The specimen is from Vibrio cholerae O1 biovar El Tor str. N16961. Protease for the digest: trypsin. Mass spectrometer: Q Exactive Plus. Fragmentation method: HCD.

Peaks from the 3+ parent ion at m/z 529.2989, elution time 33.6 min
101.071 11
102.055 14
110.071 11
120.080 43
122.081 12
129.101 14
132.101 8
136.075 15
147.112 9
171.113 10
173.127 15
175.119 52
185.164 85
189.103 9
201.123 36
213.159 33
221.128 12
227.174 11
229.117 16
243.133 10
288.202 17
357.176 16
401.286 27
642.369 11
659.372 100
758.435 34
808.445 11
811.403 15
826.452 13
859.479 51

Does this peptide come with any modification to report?
Modifications to report: none.

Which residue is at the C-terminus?
R = arginine.

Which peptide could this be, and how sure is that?
LVVEQSATVEEIIR
Confidence in the match: 99%

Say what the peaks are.
y1 = 175.119; y2 = 288.202; y3 = 401.286; y5 = 659.372; y6 = 758.435; y7 = 859.479; b2 = 213.159; a2 = 185.164; int. TV-CO = 173.127; int. TV = 201.123; int. II = 227.174; int. VE = 229.117; int. EI = 243.133; int. VEQ = 357.176; Q immonium = 101.071; E immonium = 102.055

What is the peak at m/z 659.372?
That's y5 at m/z 659.372, in other words the last 5 residues (EEIIR), charge 1+.

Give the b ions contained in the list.
b2.